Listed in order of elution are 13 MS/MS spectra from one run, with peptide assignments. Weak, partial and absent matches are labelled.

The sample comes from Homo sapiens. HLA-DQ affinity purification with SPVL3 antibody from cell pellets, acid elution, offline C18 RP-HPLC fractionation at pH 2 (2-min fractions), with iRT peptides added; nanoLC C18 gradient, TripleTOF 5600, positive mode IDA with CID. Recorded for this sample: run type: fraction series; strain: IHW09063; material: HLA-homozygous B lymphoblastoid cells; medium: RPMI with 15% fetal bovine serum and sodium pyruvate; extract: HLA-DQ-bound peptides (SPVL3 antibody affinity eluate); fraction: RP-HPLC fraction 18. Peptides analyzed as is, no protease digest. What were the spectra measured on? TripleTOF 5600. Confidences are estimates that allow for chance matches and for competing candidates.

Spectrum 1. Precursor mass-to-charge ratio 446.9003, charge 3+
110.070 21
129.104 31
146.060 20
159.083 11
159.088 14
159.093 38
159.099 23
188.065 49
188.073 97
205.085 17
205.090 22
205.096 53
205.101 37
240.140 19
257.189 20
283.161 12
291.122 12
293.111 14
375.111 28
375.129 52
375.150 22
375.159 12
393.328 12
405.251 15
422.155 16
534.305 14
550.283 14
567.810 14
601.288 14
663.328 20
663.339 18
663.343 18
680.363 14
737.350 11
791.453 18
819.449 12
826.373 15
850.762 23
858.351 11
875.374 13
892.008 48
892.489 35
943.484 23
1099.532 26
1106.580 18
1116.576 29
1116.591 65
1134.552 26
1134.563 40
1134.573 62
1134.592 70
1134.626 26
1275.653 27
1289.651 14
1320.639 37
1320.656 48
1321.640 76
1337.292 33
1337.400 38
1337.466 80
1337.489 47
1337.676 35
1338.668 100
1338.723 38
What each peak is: 205.096 [y1 +W]; 405.251 [b3 +KLY]; 534.305 [b4 +E]; 663.339 [b5 +E]; 791.453 [b6 +K]; 892.489 [b7 +T]; 1134.573 [b10 +GNA]; 567.810 [b10(2+)]; 1116.576 [b10-H2O]; 1106.580 [a10]; 1338.668 [p]; 159.093 [imm. W]
Suggested sequence: KLYEEKTGNAW [0.85]
Formula: C61H91N15O19 | Matched intensity: 21%

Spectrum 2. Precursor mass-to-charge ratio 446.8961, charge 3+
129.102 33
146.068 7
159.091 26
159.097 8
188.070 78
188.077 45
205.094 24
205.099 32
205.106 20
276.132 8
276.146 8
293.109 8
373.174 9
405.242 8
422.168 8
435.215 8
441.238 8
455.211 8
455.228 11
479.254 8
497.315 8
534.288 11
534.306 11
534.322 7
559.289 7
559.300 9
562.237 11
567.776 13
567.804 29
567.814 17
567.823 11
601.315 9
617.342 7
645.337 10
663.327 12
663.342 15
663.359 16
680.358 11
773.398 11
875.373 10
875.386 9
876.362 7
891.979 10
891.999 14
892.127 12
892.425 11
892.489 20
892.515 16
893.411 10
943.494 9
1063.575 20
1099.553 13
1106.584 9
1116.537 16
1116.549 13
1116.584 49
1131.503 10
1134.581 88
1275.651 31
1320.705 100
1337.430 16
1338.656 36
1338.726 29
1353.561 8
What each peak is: 205.099 [y1 +W]; 276.132 [y2 +A]; 405.242 [b3 +KLY]; 534.288 [b4 +E]; 663.342 [b5 +E]; 892.489 [b7 +KT]; 1063.575 [b9 +GN]; 1134.581 [b10 +A]; 567.804 [b10(2+)]; 645.337 [b5-H2O]; 773.398 [b6-H2O]; 1116.584 [b10-H2O]; 559.289 [b10-NH3(2+)]; 1106.584 [a10]; 441.238 [p-NH3(3+)]; 159.091 [imm. W]
Suggested sequence: KLYEEKTGNAW [0.90]
Formula: C61H91N15O19 | Matched intensity: 30%

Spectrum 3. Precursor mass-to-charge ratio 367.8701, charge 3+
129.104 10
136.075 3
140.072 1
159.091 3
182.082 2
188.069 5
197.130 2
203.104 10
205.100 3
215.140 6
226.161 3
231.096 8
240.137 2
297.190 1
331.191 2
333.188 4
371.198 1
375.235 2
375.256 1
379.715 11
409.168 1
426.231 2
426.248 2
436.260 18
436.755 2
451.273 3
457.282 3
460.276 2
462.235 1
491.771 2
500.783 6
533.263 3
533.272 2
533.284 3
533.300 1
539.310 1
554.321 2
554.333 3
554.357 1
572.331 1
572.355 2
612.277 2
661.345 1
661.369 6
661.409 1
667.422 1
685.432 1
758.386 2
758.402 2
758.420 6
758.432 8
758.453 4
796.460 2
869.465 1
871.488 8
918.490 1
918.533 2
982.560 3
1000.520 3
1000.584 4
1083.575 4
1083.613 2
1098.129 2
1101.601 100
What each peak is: 205.100 [y1 +W]; 333.188 [y2 +K]; 462.235 [y3 +E]; 533.272 [y4 +A]; 661.369 [y5 +K]; 331.191 [y5(2+)]; 758.420 [y6 +P]; 379.715 [y6(2+)]; 871.488 [y7 +L]; 436.260 [y7(2+)]; 1000.520 [y8 +E]; 500.783 [y8(2+)]; 231.096 [b2 +TE]; 371.198 [y6-NH3(2+)]; 982.560 [y8-H2O]; 491.771 [y8-H2O(2+)]; 203.104 [a2]; 1101.601 [p]; 297.190 [internal PKA]; 426.231 [internal PKAE]; 457.282 [internal KAEK]; 554.333 [internal PKAEK]; 159.091 [imm. W]; 436.755 [y7(2+) isotope]
Suggested sequence: TELPKAEKW [0.99]
Formula: C51H80N12O15 | Matched intensity: 68%

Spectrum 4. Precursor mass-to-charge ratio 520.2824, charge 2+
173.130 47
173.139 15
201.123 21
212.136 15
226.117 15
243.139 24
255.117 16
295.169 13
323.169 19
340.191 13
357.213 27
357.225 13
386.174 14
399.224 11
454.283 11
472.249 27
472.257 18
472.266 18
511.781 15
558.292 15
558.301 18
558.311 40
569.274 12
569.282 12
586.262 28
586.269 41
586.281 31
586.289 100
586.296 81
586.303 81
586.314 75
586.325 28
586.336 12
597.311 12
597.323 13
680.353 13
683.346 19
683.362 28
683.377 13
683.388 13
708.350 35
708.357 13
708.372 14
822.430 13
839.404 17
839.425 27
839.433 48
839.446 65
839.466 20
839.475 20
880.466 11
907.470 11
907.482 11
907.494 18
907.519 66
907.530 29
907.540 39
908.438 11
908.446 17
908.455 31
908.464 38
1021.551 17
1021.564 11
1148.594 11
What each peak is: 357.213 [y3 +PQL]; 839.433 [y7]; 201.123 [b2 +SI]; 472.249 [b4 +DR]; 586.296 [b5 +N]; 683.346 [b6 +P]; 908.455 [b8 +PQ]; 340.191 [y3-NH3]; 569.274 [b5-NH3]; 173.130 [a2]; 558.301 [a5]; 880.466 [a8]; 323.169 [internal PPQ]; 386.174 [internal DRN]
Suggested sequence: SIDRNPPQL [0.90]
Formula: C44H74N14O15 | Matched intensity: 24%

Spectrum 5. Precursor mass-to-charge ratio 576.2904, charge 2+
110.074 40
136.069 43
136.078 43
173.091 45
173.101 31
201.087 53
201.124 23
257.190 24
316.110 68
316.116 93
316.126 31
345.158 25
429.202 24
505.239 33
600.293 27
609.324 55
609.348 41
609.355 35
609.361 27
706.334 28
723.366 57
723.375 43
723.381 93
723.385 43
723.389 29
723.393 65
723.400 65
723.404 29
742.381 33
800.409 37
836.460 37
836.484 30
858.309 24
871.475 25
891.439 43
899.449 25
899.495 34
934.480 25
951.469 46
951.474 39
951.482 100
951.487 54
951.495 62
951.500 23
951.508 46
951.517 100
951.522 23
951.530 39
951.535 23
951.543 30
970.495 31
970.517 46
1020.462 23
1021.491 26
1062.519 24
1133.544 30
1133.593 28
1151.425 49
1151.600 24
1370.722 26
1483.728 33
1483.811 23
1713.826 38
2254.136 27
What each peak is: 609.324 [y5]; 723.381 [y6 +N]; 836.460 [y7 +L]; 951.487 [y8 +D]; 201.087 [b2 +AE]; 316.116 [b3 +D]; 429.202 [b4 +L]; 800.409 [b7 +NTR]; 899.449 [b8 +V]; 970.495 [b9 +A]; 706.334 [y6-NH3]; 934.480 [y8-NH3]; 1062.519 [y9-H2O]; 173.091 [a2]; 871.475 [a8]; 136.078 [imm. Y]
Suggested sequence: AEDLNTRVAY [0.99]
Formula: C49H78N14O18 | Matched intensity: 27%

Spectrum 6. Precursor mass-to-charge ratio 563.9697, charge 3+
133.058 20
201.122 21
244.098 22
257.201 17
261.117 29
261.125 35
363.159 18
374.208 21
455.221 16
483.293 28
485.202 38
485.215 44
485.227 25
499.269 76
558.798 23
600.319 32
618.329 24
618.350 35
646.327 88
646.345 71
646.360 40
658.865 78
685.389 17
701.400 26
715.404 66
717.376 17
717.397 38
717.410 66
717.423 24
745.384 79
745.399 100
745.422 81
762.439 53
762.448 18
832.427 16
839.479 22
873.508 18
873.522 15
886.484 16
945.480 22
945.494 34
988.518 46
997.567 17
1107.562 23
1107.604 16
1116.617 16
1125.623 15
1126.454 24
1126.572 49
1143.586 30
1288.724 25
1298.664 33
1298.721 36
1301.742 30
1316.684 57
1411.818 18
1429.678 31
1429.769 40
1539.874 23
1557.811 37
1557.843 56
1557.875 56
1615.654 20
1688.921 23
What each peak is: -
Suggested sequence: not identified

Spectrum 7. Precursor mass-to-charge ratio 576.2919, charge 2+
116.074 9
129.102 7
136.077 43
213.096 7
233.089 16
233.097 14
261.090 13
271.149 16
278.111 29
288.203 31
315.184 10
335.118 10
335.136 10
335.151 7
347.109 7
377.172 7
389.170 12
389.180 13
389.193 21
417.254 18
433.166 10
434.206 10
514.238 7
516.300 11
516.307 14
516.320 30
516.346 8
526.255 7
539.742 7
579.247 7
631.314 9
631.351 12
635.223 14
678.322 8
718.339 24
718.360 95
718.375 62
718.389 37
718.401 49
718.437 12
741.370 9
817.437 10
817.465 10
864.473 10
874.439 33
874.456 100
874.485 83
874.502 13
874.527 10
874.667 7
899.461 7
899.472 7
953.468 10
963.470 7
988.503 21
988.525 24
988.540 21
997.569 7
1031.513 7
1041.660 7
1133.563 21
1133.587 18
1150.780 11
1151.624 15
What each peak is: 288.203 [y2 +LR]; 417.254 [y3 +E]; 516.320 [y4 +V]; 631.351 [y5 +D]; 718.375 [y6 +S]; 817.437 [y7 +V]; 874.456 [y8 +G]; 988.503 [y9 +N]; 278.111 [b2 +YN]; 335.136 [b3 +G]; 434.206 [b4 +V]; 261.090 [b2-NH3]; 136.077 [imm. Y]
Suggested sequence: YNGVSDVELR [0.99]
Formula: C49H78N14O18 | Matched intensity: 32%

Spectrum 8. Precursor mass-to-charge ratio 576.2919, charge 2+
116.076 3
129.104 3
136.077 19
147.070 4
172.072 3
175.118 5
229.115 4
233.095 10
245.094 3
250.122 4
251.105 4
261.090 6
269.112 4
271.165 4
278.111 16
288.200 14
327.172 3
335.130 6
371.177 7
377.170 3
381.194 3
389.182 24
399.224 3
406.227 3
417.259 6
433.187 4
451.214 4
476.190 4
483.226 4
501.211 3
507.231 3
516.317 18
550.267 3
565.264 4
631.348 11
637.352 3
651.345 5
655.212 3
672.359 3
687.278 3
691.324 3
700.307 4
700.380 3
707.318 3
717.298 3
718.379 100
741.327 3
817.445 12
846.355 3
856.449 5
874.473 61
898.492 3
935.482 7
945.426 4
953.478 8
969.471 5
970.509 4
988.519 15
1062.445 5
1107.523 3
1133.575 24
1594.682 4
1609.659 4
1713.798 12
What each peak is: 175.118 [y1 +R]; 288.200 [y2 +L]; 417.259 [y3 +E]; 516.317 [y4 +V]; 631.348 [y5 +D]; 718.379 [y6 +S]; 817.445 [y7 +V]; 874.473 [y8 +G]; 988.519 [y9 +N]; 278.111 [b2 +YN]; 335.130 [b3 +G]; 399.224 [y3-H2O]; 700.380 [y6-H2O]; 856.449 [y8-H2O]; 970.509 [y9-H2O]; 261.090 [b2-NH3]; 717.298 [b7-H2O]; 846.355 [b8-H2O]; 250.122 [a2]; 172.072 [internal NG]; 229.115 [internal VE]; 136.077 [imm. Y]
Suggested sequence: YNGVSDVELR [0.99]
Formula: C49H78N14O18 | Matched intensity: 59%

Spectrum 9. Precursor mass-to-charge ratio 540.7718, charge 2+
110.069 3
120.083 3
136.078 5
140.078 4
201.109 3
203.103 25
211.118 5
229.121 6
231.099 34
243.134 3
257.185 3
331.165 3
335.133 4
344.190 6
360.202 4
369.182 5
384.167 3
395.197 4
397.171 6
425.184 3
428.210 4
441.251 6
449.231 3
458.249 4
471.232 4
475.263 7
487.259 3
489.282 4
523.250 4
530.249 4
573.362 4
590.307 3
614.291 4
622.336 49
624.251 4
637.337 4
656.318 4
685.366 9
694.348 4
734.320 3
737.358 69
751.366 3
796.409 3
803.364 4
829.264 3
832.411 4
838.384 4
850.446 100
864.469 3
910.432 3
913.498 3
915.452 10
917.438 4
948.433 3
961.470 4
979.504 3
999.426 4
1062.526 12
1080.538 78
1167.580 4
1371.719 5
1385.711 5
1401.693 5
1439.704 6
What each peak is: 395.197 [y4]; 622.336 [y6 +AR]; 737.358 [y7 +D]; 369.182 [y7(2+)]; 850.446 [y8 +I]; 979.504 [y9 +E]; 231.099 [b2 +TE]; 344.190 [b3 +I]; 530.249 [b5 +DA]; 915.452 [b9]; 458.249 [b9(2+)]; 832.411 [y8-H2O]; 961.470 [y9-H2O]; 796.409 [b8-H2O]; 449.231 [b9-H2O(2+)]; 203.103 [a2]; 1080.538 [p]; 229.121 [internal ID]; 243.134 [internal EI]; 120.083 [imm. F]
Suggested sequence: TEIDARAGTF [0.98]
Formula: C46H73N13O17 | Matched intensity: 69%

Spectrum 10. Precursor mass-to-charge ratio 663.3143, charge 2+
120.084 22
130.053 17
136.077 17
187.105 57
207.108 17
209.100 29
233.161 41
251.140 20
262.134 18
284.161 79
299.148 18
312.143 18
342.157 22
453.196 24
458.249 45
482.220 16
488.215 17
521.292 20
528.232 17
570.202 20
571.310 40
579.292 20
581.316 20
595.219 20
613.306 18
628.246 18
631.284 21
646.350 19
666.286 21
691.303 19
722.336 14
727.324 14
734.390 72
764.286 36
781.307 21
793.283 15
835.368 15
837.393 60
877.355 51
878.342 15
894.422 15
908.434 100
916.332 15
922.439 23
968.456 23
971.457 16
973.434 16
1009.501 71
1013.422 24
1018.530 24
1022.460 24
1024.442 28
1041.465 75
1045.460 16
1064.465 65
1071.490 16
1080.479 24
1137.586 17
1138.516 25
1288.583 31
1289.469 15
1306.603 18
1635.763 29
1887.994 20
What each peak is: 458.249 [y4]; 571.310 [y5 +L]; 734.390 [y6 +Y]; 837.393 [y7 +C]; 908.434 [y8 +A]; 1009.501 [y9 +T]; 1080.479 [y10 +A]; 1137.586 [y11 +G]; 299.148 [b4-H2O]; 136.077 [imm. Y]
Suggested sequence: TSGATACYLPADR [0.99]
Formula: C55H88N16O20S | Matched intensity: 26%

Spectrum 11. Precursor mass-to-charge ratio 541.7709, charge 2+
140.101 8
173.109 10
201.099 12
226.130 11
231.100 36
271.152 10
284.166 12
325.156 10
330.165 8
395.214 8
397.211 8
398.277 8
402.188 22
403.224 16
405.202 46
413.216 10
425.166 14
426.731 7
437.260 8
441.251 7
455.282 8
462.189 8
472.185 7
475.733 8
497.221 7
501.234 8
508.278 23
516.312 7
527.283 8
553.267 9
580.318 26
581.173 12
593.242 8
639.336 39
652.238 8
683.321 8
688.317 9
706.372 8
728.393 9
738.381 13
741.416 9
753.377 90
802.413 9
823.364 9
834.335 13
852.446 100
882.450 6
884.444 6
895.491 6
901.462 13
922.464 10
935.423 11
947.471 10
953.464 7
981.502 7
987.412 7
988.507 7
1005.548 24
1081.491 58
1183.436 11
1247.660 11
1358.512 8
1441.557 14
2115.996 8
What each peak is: 437.260 [y3 +RVY]; 508.278 [y4 +A]; 639.336 [y5 +M]; 753.377 [y6 +N]; 852.446 [y7 +V]; 426.731 [y7(2+)]; 981.502 [y8 +E]; 231.100 [b2 +TE]; 330.165 [b3 +V]; 802.413 [b7]; 901.462 [b8 +V]; 884.444 [b8-NH3]
Suggested sequence: TEVNMARVY [0.99]
Formula: C46H75N13O15S | Matched intensity: 36%

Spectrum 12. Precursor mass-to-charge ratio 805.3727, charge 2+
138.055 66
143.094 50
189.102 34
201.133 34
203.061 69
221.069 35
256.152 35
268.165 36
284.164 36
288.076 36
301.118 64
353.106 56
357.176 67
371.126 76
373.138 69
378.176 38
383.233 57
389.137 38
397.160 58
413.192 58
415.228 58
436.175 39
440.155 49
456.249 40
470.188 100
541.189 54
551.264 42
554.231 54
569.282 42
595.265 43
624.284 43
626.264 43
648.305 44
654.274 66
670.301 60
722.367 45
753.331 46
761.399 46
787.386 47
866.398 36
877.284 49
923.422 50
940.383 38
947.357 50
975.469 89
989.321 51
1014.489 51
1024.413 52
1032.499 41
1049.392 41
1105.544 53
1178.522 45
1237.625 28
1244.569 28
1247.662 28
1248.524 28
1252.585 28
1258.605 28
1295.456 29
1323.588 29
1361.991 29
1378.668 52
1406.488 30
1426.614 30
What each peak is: -
Suggested sequence: no reliable match

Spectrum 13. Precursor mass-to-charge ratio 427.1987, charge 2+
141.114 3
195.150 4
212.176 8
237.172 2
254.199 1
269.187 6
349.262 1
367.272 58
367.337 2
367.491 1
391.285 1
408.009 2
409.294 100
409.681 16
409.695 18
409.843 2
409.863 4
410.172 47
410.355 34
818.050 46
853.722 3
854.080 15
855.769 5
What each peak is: -
Suggested sequence: no peptide assigned